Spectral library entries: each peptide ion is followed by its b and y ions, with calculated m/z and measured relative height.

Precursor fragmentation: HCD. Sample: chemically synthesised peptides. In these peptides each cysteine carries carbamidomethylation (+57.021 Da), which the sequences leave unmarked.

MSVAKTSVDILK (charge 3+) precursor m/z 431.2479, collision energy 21
147.113 = 3.0 "y1+" / 219.080 = 7.0 "b2+" / 260.197 = 2.0 "y2+" / 373.281 = 3.0 "y3+" / 452.279 = 4.0 "y8++" /
487.798 = 13.0 "y9++" / 488.308 = 9.0 "y4+" / 537.332 = 29.0 "y10++" / 580.848 = 100.0 "y11++" / 587.376 = 2.0 "y5+" /
674.408 = 3.0 "y6+" / 775.456 = 6.0 "y7+" / 903.551 = 2.0 "y8+" / 974.588 = 2.0 "y9+"

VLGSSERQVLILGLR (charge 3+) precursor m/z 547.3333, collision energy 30
175.119 = 2.0 "y1+" / 213.160 = 6.0 "b2+" / 345.224 = 2.0 "y3+" / 458.309 = 3.0 "y4+" / 534.356 = 1.0 "y9++" /
571.393 = 4.0 "y5+" / 642.393 = 2.0 "y11++" / 684.477 = 3.0 "y6+" / 685.909 = 5.0 "y12++" / 714.420 = 100.0 "y13++" /
770.962 = 23.0 "y14++" / 857.448 = 2.0 "b8+"

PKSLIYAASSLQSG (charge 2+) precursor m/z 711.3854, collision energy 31
163.071 = 92.6 "y2+" / 226.155 = 55.6 "b2+" / 291.130 = 96.3 "y3+" / 313.187 = 24.7 "b3+" / 404.214 = 11.1 "y4+" /
426.271 = 30.9 "b4+" / 466.266 = 11.1 "b9++" / 509.782 = 11.1 "b10++" / 539.355 = 100.0 "b5+" / 566.324 = 9.9 "b11++" /
578.278 = 7.4 "y6+" / 630.353 = 49.4 "b12++" / 649.315 = 18.5 "y7+" / 702.419 = 81.5 "b6+" / 720.352 = 12.3 "y8+" /
773.456 = 67.9 "b7+" / 844.493 = 95.1 "b8+" / 883.416 = 17.3 "y9+" / 931.525 = 42.0 "b9+" / 1018.557 = 75.3 "b10+" /
1131.641 = 72.9 "b11+" / 1259.699 = 28.4 "b12+"